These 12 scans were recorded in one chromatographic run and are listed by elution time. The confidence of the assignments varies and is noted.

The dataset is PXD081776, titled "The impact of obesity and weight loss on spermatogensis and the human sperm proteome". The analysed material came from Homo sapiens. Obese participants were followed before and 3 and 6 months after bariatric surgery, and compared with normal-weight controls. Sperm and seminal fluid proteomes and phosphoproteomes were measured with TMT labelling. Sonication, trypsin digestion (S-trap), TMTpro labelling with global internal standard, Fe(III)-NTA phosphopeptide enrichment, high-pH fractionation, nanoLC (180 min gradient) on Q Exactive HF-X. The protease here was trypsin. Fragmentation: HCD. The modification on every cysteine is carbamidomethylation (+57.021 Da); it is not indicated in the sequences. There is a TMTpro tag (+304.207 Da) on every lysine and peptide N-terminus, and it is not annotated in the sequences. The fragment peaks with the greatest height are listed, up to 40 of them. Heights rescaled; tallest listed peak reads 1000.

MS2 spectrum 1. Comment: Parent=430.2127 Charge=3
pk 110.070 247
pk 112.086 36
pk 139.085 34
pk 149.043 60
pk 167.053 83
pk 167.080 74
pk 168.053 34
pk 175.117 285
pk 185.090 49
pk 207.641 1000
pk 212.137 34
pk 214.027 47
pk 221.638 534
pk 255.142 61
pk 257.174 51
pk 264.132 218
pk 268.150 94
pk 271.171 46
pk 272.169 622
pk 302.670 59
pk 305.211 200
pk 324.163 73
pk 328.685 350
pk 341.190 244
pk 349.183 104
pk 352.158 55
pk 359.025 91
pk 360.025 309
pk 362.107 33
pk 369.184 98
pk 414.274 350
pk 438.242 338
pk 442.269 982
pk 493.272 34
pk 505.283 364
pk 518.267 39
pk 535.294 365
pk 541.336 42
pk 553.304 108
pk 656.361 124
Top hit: HVDPPS[Phospho]PR [99%]
Monoisotopic mass: 1287.6297 Da | Observed mass: 1287.616 Da
Peak annotations: [(175.117, "y1"), (272.169, "y2"), (442.269, "b1"), (221.638, "b1++"), (541.336, "b2"), (271.171, "b2++"), (656.361, "b3"), (328.685, "b3++"), (255.142, "y2-NH3"), (341.190, "y3-H3PO4"), (438.242, "y4-H3PO4"), (535.294, "y5-H3PO4"), (268.150, "y5-H3PO4++"), (414.274, "a1"), (362.107, "internal-PPS[Phospho]"), (110.070, "immonium H"), (112.086, "immonium R-NH3"), (305.211, "tag ion")]

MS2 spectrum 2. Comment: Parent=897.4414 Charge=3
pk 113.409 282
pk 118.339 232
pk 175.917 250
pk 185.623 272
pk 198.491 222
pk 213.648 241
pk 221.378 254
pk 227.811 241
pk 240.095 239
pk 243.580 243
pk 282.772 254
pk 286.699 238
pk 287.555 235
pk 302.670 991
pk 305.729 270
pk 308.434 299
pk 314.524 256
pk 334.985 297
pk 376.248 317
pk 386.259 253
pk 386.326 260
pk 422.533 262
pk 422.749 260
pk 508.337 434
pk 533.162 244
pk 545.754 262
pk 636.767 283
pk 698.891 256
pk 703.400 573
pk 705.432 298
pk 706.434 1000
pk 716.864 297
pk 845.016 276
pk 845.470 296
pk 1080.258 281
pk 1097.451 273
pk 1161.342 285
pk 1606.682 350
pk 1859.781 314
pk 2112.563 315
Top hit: AAQQAASSSGQGQQAQT[Phospho]PTGK [50%] / AAQQAAS[Phospho]SSGQGQQAQTPTGK [15%] / AAQQAASS[Phospho]SGQGQQAQTPTGK [15%] / AAQQAASSS[Phospho]GQGQQAQTPTGK [5%]
Same sequence; the site is what is uncertain.
Observed mass: 2689.302 Da
Peak annotations for the first candidate: [(508.337, "y2"), (706.434, "y4"), (376.248, "b1"), (703.400, "b4"), (845.470, "b6")]

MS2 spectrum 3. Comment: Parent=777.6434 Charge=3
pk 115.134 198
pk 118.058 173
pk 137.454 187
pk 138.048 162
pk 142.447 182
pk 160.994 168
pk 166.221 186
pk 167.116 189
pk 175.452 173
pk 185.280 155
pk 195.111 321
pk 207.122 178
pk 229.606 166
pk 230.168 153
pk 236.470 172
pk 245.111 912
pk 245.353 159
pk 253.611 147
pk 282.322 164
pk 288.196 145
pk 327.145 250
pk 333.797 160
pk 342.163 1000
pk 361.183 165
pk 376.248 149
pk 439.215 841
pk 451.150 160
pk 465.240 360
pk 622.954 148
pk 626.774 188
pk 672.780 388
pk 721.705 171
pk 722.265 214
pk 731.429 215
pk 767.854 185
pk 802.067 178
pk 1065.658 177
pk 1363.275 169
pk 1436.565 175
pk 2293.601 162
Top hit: CPSS[Phospho]CPHACPPPCPPPE [55%] / CPS[Phospho]SCPHACPPPCPPPE [35%]
Same sequence; the site is what is uncertain.
Observed mass: 2329.908 Da
Peak annotations for the first candidate: [(245.111, "y2"), (342.163, "y3"), (439.215, "y4"), (465.240, "b1")]

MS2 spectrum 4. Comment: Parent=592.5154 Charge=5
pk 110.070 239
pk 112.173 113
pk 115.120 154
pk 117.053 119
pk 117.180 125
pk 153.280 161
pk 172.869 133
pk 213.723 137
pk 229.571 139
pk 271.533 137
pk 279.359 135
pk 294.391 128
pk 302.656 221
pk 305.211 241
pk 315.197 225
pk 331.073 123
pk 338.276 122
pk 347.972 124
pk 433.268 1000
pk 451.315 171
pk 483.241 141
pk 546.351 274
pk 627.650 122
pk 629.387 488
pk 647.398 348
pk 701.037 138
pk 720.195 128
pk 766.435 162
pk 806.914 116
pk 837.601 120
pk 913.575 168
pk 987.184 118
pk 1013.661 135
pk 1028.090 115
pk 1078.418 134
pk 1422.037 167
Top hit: QITIPSQEQEHS[Phospho]QKANK [45%] / QITIPS[Phospho]QEQEHSQKANK [25%] / QIT[Phospho]IPSQEQEHSQKANK [20%]
Same sequence; the site is what is uncertain.
Observed mass: 2957.541 Da
Peak annotations for the first candidate: [(451.315, "y1"), (433.268, "b1"), (546.351, "b2"), (647.398, "b3"), (766.435, "y8-H3PO4++"), (806.914, "y8-NH3++"), (629.387, "b3-H2O"), (110.070, "immonium H")]

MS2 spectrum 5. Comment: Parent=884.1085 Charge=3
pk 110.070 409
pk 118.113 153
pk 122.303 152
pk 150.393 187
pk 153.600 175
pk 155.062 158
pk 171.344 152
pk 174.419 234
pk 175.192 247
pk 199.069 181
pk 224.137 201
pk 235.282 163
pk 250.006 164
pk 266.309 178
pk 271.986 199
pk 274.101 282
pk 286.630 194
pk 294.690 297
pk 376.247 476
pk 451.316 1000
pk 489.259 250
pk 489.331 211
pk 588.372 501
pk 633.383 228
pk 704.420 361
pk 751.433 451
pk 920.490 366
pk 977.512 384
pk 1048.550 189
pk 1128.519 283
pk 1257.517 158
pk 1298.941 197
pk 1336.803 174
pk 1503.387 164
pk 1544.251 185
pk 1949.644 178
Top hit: AIGSASEGAQSS[Phospho]LQEVYHK [50%] / AIGSASEGAQS[Phospho]SLQEVYHK [50%]
Same sequence; the site is what is uncertain.
Observed mass: 2649.304 Da
Peak annotations for the first candidate: [(451.316, "y1"), (588.372, "y2"), (294.690, "y2++"), (751.433, "y3"), (376.247, "b1"), (489.331, "b2"), (633.383, "b4"), (704.420, "b5"), (920.490, "b7"), (977.512, "b8"), (1048.550, "b9"), (274.101, "internal-SEG"), (110.070, "immonium H")]

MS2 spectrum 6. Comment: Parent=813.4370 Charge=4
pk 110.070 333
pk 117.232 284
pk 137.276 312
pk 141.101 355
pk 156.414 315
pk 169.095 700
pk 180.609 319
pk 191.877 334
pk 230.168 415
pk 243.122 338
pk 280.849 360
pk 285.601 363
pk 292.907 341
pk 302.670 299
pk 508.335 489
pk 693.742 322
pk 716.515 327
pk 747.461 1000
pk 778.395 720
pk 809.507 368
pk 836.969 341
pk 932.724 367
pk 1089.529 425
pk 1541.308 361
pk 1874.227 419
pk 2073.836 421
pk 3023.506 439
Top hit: AQHLS[Phospho]PAPGLAQPAAPAQASAAIPAAGK [60%] / other [40%]
Observed mass: 3249.719 Da
Peak annotations: [(508.335, "y2"), (747.461, "y5"), (1089.529, "b7"), (778.395, "b12++"), (110.070, "immonium H")]

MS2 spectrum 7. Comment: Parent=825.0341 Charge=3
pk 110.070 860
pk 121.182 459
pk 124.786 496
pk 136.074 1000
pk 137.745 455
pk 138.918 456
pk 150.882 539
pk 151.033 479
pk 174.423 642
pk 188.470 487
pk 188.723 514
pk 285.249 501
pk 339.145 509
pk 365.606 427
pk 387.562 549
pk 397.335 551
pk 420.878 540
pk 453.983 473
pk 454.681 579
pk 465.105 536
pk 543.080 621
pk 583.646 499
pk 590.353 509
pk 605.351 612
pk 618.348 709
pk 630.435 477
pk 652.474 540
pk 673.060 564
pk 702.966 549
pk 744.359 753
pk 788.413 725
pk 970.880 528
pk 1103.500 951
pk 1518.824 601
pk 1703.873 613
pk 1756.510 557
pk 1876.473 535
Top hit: AGGGAST[Phospho]PYHSPFDTGYTFR [30%] / AGGGASTPYHS[Phospho]PFDTGYTFR [15%] / AGGGAS[Phospho]TPYHSPFDTGYTFR [10%] / AGGGASTPY[Phospho]HSPFDTGYTFR [5%] / other [40%]
Same sequence; the site is what is uncertain.
Observed mass: 2472.080 Da
Peak annotations for the first candidate: [(744.359, "y6"), (1103.500, "y9"), (618.348, "b5"), (788.413, "b7-H3PO4"), (110.070, "immonium H"), (136.074, "immonium Y")]

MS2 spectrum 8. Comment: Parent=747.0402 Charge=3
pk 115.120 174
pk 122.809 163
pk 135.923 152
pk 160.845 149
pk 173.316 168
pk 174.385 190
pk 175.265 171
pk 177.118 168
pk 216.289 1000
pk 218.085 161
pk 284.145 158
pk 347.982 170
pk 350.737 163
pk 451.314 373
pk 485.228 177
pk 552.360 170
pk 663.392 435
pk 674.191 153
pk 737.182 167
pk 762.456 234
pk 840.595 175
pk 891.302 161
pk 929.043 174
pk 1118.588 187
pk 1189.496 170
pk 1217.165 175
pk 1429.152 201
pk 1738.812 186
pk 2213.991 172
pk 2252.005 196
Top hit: TSVAVEM[Oxidation]AGAPS[Phospho]WTK [85%] / TSVAVEM[Oxidation]AGAPSWT[Phospho]K [5%]
Same sequence; the site is what is uncertain.
Monoisotopic mass: 2238.1253 Da | Observed mass: 2238.099 Da
Peak annotations for the first candidate: [(451.314, "y1"), (552.360, "y2"), (663.392, "b4"), (762.456, "b5")]

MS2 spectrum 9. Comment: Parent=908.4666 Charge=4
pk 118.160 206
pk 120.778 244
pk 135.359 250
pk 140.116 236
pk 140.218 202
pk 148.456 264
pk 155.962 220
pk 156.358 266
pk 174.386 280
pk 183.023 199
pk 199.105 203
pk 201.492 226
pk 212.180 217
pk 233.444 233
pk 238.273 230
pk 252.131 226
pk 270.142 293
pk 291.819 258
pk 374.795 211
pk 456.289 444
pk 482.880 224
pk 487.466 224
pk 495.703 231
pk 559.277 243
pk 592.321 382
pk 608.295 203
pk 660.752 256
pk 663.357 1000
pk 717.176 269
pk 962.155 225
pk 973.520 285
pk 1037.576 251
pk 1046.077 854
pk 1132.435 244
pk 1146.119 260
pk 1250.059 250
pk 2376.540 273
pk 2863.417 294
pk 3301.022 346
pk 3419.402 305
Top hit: ESAAPAAAPTAEAPPPSVVTRPEPQALPS[Phospho]PAIR [55%] / other [45%]
Observed mass: 3629.837 Da
Peak annotations: [(456.289, "y4"), (592.321, "b3"), (663.357, "b4"), (973.520, "b8"), (1046.077, "y20-H3PO4++"), (1146.119, "y22-H3PO4++"), (270.142, "internal-APT")]

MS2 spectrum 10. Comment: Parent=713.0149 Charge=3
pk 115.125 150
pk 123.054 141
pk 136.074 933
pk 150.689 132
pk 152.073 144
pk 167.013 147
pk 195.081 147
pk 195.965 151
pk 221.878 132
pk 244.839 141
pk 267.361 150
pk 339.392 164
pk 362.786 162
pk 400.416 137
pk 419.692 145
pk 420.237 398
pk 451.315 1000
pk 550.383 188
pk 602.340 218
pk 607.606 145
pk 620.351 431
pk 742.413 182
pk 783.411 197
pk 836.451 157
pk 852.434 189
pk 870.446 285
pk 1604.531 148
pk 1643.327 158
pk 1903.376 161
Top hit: DVTYSYGLGS[Phospho]CVK [95%]
Monoisotopic mass: 2136.0460 Da | Observed mass: 2136.023 Da
Peak annotations: [(451.315, "y1"), (550.383, "y2"), (420.237, "b1"), (620.351, "b3"), (783.411, "b4"), (870.446, "b5"), (836.451, "y5-H3PO4"), (602.340, "b3-H2O"), (852.434, "b5-H2O"), (136.074, "immonium Y")]

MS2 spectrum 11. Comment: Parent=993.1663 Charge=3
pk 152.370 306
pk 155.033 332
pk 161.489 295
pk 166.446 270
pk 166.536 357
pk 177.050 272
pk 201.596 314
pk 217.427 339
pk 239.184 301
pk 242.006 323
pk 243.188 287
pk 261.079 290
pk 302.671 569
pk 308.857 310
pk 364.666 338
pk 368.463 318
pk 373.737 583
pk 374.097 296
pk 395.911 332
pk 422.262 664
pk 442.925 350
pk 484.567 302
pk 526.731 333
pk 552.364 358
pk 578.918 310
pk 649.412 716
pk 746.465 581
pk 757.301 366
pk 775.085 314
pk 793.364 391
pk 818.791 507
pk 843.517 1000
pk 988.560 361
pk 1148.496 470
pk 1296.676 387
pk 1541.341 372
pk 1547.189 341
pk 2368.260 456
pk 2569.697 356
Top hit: M[Oxidation]PDEPEEPVVAVSS[Phospho]PAVPPPTK [65%] / M[Oxidation]PDEPEEPVVAVS[Phospho]SPAVPPPTK [25%]
Same sequence; the site is what is uncertain.
Observed mass: 2976.477 Da
Peak annotations for the first candidate: [(552.364, "y2"), (649.412, "y3"), (746.465, "y4"), (373.737, "y4++"), (843.517, "y5"), (422.262, "y5++"), (793.364, "b4"), (1148.496, "b7")]

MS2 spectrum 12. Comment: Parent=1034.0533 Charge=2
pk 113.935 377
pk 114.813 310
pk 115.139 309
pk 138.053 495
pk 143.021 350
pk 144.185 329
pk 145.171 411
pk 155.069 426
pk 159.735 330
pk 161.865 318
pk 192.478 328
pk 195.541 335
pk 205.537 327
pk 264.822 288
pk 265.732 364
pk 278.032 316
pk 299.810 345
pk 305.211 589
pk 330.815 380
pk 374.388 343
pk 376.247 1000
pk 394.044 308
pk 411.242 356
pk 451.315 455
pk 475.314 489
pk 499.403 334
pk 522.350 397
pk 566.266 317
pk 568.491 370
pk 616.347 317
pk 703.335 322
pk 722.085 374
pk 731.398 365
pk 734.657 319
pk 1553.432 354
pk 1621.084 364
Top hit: AVAS[Phospho]DILNMVFAK [90%]
Monoisotopic mass: 2066.1132 Da | Observed mass: 2066.092 Da
Peak annotations: [(451.315, "y1"), (522.350, "y2"), (376.247, "b1"), (475.314, "b2")]